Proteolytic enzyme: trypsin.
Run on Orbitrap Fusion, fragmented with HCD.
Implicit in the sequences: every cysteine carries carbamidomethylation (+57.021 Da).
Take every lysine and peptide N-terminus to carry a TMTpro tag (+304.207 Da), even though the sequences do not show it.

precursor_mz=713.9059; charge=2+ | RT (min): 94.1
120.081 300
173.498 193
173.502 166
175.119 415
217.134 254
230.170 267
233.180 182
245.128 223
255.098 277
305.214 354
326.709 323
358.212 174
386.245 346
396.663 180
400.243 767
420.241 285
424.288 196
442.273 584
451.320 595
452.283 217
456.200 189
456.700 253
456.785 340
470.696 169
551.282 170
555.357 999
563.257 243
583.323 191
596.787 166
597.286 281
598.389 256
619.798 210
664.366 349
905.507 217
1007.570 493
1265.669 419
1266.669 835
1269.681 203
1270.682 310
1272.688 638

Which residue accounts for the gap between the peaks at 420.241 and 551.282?
The gap comes to 131.041. The residue that fits is methionine (M), residue mass 131.040.

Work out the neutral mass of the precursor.
Using (m/z − 1.00728) × 2, the mass is 1425.797 Da.

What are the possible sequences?
DMILQFISR [0.99]

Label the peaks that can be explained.
175.119 = y1, 1007.570 = y8, 420.241 = b1, 551.282 = b2, 664.366 = b3, 905.507 = b5, 358.212 = y3-NH3, 120.081 = F immonium, 305.214 = whole tag

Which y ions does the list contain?
y1 and y8.

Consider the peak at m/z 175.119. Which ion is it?
The peak at m/z 175.119 is assigned to y1, which represents the last residue (R), charge 1+.

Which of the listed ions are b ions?
b1, b2, b3 and b5.

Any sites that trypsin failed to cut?
No.